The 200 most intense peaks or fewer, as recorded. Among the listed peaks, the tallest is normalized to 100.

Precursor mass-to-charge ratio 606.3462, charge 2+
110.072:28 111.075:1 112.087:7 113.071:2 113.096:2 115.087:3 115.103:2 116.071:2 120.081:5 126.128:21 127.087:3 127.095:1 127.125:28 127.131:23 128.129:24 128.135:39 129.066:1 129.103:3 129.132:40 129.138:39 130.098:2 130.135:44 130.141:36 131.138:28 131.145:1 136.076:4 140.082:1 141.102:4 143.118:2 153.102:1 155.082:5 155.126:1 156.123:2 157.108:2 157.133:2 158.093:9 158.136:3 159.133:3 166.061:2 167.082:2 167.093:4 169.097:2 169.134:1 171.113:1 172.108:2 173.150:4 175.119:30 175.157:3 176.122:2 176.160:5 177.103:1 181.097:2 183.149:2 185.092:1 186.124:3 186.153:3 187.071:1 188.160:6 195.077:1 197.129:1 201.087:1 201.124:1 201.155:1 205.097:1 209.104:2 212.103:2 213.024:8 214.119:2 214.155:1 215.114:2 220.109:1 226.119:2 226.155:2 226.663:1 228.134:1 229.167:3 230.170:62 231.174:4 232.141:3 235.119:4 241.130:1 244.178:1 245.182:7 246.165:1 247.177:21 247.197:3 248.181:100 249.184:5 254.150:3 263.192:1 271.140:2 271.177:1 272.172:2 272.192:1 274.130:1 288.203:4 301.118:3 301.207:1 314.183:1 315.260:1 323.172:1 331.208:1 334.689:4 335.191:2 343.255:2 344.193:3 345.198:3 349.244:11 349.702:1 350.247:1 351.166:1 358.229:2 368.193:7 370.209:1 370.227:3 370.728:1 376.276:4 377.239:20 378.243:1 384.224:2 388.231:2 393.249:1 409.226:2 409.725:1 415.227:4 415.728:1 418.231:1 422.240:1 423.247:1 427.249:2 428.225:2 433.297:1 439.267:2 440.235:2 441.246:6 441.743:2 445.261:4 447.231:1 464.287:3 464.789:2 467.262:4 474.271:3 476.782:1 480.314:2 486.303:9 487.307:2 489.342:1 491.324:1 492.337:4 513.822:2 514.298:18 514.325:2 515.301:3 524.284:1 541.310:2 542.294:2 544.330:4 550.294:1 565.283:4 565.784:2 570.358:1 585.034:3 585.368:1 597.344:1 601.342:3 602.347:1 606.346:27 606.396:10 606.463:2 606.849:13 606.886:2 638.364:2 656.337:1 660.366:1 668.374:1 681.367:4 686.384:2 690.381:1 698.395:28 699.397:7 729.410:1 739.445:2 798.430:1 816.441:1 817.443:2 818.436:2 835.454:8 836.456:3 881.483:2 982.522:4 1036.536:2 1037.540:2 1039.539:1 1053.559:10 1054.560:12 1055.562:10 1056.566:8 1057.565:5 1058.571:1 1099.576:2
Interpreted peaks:
y1	175.119
y2	232.141
y3	331.208
y6	601.342
y7	698.395
y7++	349.702
y8	835.454
y8++	418.231
b1	377.239
b2	514.298
b4	668.374
b4++	334.689
b5++	384.224
b6	881.483
b6++	441.246
y1-H2O	157.108
y1-NH3	158.093
y2-NH3	215.114
y3-NH3	314.183
y4-NH3	428.225
y7-NH3	681.367
a1	349.244
a2	486.303
p-H2O++	597.344
p++	606.346
int(PGV)	254.150
int(GVN)	271.140
int(PGVN)	368.193
int(GVNV)	370.209
int(PGVNV)	467.262
int(PGVNVG)	524.284
Imm-H	110.072
Imm-R-NH3	112.087
Imm-F	120.081
cleaved tag	230.170
tag reporter	126.128
tag reporter	127.125
tag reporter	127.131
tag reporter	128.129
tag reporter	128.135
tag reporter	129.132
tag reporter	129.138
tag reporter	130.135
tag reporter	130.141
tag reporter	131.138
tag reporter	131.145
Imm-H iso1	111.075
y1 iso1	176.122
cleaved tag iso1	231.174
b4++ iso1	335.191
a1 iso1	350.247
b1 iso1	378.243
b6++ iso1	441.743
a2 iso1	487.307
b2 iso1	515.301
y6 iso1	602.347
p++ iso1	606.849
y7 iso1	699.397
y8 iso1	836.456
Best hit: (+229.16)-FHPGVNVGR
Confidence: firm
Mods: a TMT 6/10/11-plex tag on the N-terminus | Bond coverage: 8 of 8 | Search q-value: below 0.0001 | Species: Synechococcus elongatus | Order not fixed by the main ion series: none

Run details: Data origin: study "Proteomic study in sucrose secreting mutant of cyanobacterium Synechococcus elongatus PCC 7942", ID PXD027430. Species sampled: Synechococcus elongatus PCC 7942 = FACHB-805. Sample conditions: strain: PCC 7942. The sample was digested using trypsin. Which instrument? Q Exactive HF.